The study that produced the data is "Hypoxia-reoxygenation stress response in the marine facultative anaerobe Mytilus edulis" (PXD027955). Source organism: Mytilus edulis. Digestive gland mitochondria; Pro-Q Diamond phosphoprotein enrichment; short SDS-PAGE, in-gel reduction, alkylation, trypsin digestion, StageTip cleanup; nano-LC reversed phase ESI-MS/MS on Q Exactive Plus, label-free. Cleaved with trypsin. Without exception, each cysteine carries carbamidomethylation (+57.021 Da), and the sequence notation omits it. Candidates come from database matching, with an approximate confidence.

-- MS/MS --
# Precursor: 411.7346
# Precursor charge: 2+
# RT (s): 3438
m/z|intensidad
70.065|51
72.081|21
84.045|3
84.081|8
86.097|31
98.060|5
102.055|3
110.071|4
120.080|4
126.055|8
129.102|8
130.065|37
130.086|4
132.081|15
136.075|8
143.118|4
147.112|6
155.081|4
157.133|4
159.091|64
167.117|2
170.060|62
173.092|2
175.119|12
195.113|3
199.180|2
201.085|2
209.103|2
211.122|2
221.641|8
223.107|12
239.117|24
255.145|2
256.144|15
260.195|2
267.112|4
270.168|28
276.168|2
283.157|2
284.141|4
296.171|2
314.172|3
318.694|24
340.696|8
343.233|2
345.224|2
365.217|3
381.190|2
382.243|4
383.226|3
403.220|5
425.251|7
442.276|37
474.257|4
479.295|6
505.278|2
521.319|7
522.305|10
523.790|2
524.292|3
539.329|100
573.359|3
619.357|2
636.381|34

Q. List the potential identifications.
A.
* WPPPGIR 99%

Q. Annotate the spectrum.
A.
ion	m/z
y5	539.329
immonium W	159.091
immonium P	70.065
y4	442.276
y6	636.381
immonium L/I	86.097
y5^2+	270.168
y6^2+	318.694
a2	256.144
y1	175.119
y5-NH3	522.305
y4^2+	221.641
y4-NH3	425.251
precursor-NH3^2+	403.220
b2	284.141
int. PG	155.081
int. PPGI	365.217
int. PP	195.113
y3	345.224
b3	381.190
y6-NH3	619.357
int. PP-CO	167.117

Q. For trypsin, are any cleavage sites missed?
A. None present.

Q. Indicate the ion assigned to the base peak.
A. m/z 539.329 is due to y5, that is, the last 5 residues (PPGIR), charge 1+.